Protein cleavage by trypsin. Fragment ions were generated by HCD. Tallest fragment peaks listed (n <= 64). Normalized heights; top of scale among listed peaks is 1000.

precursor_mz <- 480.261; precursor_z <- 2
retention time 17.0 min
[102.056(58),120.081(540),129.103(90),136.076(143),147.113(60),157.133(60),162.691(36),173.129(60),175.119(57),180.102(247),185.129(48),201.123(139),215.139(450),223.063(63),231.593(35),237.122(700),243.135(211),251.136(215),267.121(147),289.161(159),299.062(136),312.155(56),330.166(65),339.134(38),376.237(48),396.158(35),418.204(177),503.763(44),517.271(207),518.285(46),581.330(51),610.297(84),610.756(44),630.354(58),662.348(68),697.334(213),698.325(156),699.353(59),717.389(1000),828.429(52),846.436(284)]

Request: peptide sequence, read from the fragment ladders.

Given a precursor m/z of 480.261 and a charge of 2+, the neutral mass equals 958.507 Da.

Series: y; read from: C-terminus; start: water plus a proton (19.018):
y1 175.119: +156.101 = R
y2 289.161: +114.042 = N
y3 418.204: +129.043 = E
y4 517.271: +99.067 = V
y5 630.354: +113.083 = L/I
y6 717.389: +87.035 = S
y7 846.436: +129.047 = E
What is left from the last y ion to MH+: 113.08 = L/I

The b series goes from the N-terminus, and its starting value is a proton (1.007):
b2 243.135: +242.128 = possibly E + L/I, or K + N (order not shown)
b3 330.166: +87.031 = S

Peptide matched to the spectrum: LESLVENR, computed mass 958.508 Da. The steps do not tell L from I, so the letters chosen there are not shown by the ladders.

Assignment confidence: 99%
Fragment assignments: 102.056 = immonium E | 173.129 = int(SL-CO) | 175.119 = y(1) | 201.123 = int(SL) | 215.139 = a(2) | 243.135 = b(2) | 289.161 = y(2) | 312.155 = b(3)-H2O | 330.166 = b(3) | 418.204 = y(3) | 517.271 = y(4) | 630.354 = y(5) | 717.389 = y(6) | 828.429 = y(7)-H2O | 846.436 = y(7)